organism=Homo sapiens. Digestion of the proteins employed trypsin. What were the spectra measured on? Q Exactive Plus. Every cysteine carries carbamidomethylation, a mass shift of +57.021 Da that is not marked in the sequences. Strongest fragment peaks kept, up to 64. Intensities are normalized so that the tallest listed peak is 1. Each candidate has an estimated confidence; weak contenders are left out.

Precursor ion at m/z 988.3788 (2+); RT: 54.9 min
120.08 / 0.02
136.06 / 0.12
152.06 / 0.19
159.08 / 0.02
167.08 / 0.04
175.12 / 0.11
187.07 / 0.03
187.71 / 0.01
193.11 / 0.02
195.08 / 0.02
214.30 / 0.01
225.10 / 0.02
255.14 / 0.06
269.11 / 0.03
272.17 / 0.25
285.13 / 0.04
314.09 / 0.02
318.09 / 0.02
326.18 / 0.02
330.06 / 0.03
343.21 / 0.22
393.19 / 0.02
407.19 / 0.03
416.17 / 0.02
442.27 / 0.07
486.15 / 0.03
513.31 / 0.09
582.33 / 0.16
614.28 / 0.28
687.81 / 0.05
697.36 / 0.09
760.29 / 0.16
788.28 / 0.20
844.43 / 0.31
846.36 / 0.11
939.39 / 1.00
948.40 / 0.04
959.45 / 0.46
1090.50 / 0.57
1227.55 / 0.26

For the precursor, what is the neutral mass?
Evaluating 2 × (m/z − 1.00728) gives 1974.743 Da.

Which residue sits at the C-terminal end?
Arginine (R).

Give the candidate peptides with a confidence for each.
GESDDFHMDFDS(ph)AVAPR (secure, 99%)

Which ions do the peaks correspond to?
ion	m/z
y1 +R	175.12
y2 +P	272.17
y3 +A	343.21
y4 +V	442.27
y5 +A	513.31
b2 +GE	187.07
b7	788.28
y2-NH3	255.14
y3-NH3	326.18
y6-H3PO4	582.33
y7-H3PO4	697.36
y8-H3PO4	844.43
y9-H3PO4	959.45
y10-H3PO4	1090.50
y11-H3PO4	1227.55
y11-H3PO4^2	614.28
y12-H3PO4^2	687.81
y15-H3PO4^2	846.36
b5-H2O	486.15
a2	159.08
a7	760.29
p-H3PO4^2	939.39
internal-HM	269.11
internal-FH	285.13
internal-SDD	318.09
internal-FHM	416.17
Imm-F	120.08

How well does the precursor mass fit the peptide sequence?
Against the calculated m/z of 988.3800, the error is -1.3 ppm.

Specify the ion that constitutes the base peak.
Peak m/z 939.39 -> p-H3PO4^2: the whole peptide after loss of phosphoric acid.